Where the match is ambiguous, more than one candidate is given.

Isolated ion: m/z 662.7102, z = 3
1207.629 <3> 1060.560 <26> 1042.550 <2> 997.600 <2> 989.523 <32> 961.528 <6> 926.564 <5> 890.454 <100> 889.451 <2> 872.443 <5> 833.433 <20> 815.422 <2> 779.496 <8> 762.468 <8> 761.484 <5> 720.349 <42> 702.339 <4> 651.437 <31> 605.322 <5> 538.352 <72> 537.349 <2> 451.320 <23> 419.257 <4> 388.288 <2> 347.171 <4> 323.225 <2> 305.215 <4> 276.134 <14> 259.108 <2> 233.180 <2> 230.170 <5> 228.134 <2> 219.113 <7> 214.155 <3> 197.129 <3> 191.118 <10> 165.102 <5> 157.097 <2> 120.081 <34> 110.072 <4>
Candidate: [TMTpro]-NGEDLGVAFQISK[TMTpro] [99%]
Modified residues: a TMTpro tag on the N-terminus and a TMTpro tag on K13
Molecular formula: C76[13C]14H146N18[15N]4O27
Precursor error: +0.4 ppm
Share of listed intensity explained: 94%
Cleavages seen: 11 of 12
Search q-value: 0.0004
Protein match: Heterogeneous nuclear ribonucleoprotein U-like protein 2 (HNRNPUL2, A0A9F5JCL6)
Location: 236-248
Taxon: Python bivittatus
Measured neutral mass: 1985.109 Da
What each peak is: b6 at 890.454, y2 at 538.352, b4 at 720.349, imm(F) at 120.081, b7 at 989.523, y3 at 651.437, b8 at 1060.560, y1 at 451.320, b5 at 833.433, FQ internal at 276.134, AF-CO internal at 191.118, y4 at 779.496, y4-NH3 at 762.468, AF internal at 219.113, a7 at 961.528, y4-H2O at 761.484, y5 at 926.564, b3 at 605.322, b6-H2O at 872.443, AFQ internal at 347.171, b4-H2O at 702.339, intact tag at 305.215, b1 at 419.257, b9 at 1207.629, y6 at 997.600, GVA internal at 228.134, GV internal at 157.097, b5-H2O at 815.422, b8-H2O at 1042.550

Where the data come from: This sample is of Python bivittatus origin. Ventricle lysed in SDS buffer, reduced/alkylated, SP3 digestion with Lys-C/trypsin, TMTpro 16-plex labelling, high-pH reversed-phase fractionation into 12 fractions, nano C18 LC on Q Exactive HF-X, HCD MS2 data-dependent top-15. The sample: material: heart ventricle tissue; mixed: pooled feeding timepoints (TMT multiplex). The enzyme used for digestion was trypsin. The instrument used was Q Exactive HF-X. Processing: isotope clusters collapsed and converted to charge 1; other peaks left as measured.